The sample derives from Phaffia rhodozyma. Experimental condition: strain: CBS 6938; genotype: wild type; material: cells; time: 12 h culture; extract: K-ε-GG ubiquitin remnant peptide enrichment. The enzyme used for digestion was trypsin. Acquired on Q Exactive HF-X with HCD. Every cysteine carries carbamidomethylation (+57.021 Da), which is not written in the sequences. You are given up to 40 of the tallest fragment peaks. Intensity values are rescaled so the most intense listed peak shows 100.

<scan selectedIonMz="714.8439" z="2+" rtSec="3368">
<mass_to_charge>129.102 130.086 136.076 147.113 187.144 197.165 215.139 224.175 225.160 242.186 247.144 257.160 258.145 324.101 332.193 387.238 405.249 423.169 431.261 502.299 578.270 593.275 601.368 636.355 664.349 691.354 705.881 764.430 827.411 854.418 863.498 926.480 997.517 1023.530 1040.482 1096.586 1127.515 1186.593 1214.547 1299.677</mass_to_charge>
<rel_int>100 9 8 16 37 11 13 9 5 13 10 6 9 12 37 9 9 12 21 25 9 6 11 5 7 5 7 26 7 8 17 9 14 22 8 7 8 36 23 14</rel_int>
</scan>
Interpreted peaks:
578.270	y5
691.354	y6 +I
854.418	y7 +Y
1040.482	y9 +GE
1127.515	y10 +S
1214.547	y11 +S
215.139	b2 +TL
187.144	a2
136.076	imm(Y)
Proposed sequence: TLSSGEYIQMSGR
Conf.: 99%
Modifications: none; Protein match: Antiviral helicase (A0A0F7SJY4); Measured neutral mass: 1427.673 Da; Order not shown by the fragments: T1-L2, G5-E6, Q9-R13
Apparently also in the isolation window: KLYCVYVAVGQK, charge 2, m/z 714.39; its peaks: y1 147.113, b2 242.186, y3 332.193, b3 405.249, y4 431.261, y5 502.299, y6 601.368, b5 664.349, y7 764.430, b6 827.411, y8 863.498, b7 926.480, b8 997.517, y9 1023.530, b9 1096.586, y10 1186.593, y11 1299.677